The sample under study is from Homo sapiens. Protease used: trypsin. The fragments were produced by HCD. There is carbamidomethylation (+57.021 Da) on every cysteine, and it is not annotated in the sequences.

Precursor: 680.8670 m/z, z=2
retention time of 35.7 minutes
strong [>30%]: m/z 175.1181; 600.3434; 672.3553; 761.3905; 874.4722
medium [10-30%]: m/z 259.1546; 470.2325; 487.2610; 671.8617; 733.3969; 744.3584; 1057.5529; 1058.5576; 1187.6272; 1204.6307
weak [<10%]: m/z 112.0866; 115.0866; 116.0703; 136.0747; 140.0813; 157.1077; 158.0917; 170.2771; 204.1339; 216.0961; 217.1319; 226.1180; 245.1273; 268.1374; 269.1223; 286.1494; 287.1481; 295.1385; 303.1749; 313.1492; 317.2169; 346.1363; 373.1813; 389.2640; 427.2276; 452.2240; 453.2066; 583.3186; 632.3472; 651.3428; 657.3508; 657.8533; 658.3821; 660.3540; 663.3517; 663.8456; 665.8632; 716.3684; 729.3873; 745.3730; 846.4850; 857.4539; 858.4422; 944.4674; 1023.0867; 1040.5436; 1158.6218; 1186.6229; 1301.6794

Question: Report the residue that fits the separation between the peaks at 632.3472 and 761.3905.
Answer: The difference is 129.0433, which corresponds to glutamate (E), residue mass 129.0426.

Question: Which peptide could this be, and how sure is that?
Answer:
1) RFISQELPSQR | 99%

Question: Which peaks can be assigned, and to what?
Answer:
parent-NH3++ 672.3553
b6+ 761.3905
y5+ 600.3434
y1+ 175.1181
b7+ 874.4722
y4-NH3+ 470.2325
y10+ 1204.6307
y4+ 487.2610
parent-H2O++ 671.8617
b9+ 1058.5576
y9+ 1057.5529
b6-NH3+ 744.3584
a6+ 733.3969
b10+ iso1 1187.6272
y1-H2O+ 157.1077
a10+ 1158.6218
y7+ 857.4539
b10+ 1186.6229
y8+ 944.4674
a7+ 846.4850
b2-NH3+ 287.1481
int PSQ-H2O 295.1385
y2-NH3+ 286.1494
b5+ 632.3472
y6+ 729.3873
int PSQ 313.1492
imm R-NH3 112.0866
y1-NH3+ 158.0917
y5-NH3+ 583.3186
y3-NH3+ 373.1813
int SQ 216.0961
b9-H2O+ 1040.5436
a3+ 389.2640
y2+ 303.1749

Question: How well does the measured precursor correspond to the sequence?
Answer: That is an error of -4.7 ppm, since the calculated m/z is 680.8702.